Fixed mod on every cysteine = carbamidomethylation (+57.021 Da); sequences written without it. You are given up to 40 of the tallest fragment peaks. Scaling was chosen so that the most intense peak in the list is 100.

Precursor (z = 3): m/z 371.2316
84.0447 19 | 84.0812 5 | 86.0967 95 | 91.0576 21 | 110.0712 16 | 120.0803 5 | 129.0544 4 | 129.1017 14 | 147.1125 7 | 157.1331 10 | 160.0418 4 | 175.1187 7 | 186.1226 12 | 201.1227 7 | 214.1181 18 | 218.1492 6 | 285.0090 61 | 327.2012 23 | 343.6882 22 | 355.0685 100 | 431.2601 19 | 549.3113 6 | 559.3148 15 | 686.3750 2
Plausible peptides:
- NVLIIGAGGVAK (almost certain, 99%)
Molecular formula: C50H90N14O14 | Calculated monoisotopic mass: 1110.6761 Da | Matched intensity: 44% | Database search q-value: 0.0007 | Species: Pseudomonas putida | Order taken from the database: N1-V2, G6-A7, G8-V10
Annotation:
y1: 147.1125
y2: 218.1492
y5: 431.2601
y7: 559.3148
b2: 214.1181
b3: 327.2012
y1-H2O: 129.1017
y2-NH3: 201.1227
a2: 186.1226
imm. K-NH3: 84.0812
imm. L/I: 86.0967

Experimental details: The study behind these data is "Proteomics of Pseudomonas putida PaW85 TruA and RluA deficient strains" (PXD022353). Organism of origin: Pseudomonas putida KT2440. Sample details: strain: PaW85 (KT2440 isogenic); material: whole cells; genotype: rluA deletion; medium: M9 glucose + casamino acids; time: mid-log phase. Peptides were produced with trypsin as the protease. For these measurements the instrument was LTQ Orbitrap XL.